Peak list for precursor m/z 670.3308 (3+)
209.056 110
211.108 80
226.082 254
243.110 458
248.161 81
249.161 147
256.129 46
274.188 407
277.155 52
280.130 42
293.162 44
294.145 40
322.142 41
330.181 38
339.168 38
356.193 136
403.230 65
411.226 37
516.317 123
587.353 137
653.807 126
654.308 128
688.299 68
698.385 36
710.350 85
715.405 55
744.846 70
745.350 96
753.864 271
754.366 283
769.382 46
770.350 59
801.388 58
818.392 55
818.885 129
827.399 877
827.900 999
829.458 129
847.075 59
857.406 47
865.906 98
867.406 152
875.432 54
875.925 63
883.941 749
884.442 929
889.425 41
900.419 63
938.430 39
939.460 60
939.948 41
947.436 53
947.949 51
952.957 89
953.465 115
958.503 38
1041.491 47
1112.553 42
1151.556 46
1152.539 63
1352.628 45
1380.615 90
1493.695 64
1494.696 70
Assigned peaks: 274.19 -> y2, 403.23 -> y3, 516.32 -> y4, 587.35 -> y5, 715.41 -> y6, 829.46 -> y7, 653.81 -> y10++, 710.35 -> y11++, 753.86 -> y12++, 827.40 -> y13++, 883.94 -> y14++, 243.11 -> b2, 356.19 -> b3, 698.39 -> y6-NH3, 745.35 -> y12-NH3++, 818.39 -> y13-H2O++, 818.89 -> y13-NH3++, 875.43 -> y14-NH3++, 939.46 -> y15-NH3++, 226.08 -> b2-NH3, 339.17 -> b3-NH3, 249.16 -> int(IY-CO), 277.16 -> int(IY), 654.31 -> y10++ M+1, 754.37 -> y12++ M+1, 827.90 -> y13++ M+1, 884.44 -> y14++ M+1
Assignment: NQIFSIYYENQALEVR, carrying a sodium ion in place of a proton (+21.982 Da) at an undetermined site
Match probability: 90%

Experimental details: The sample originates from Galleria mellonella. Conditions of this sample: material: saliva; time: larva; medium: beeswax. Proteins were proteolysed with trypsin. The mass spectrometer was Q Exactive HF.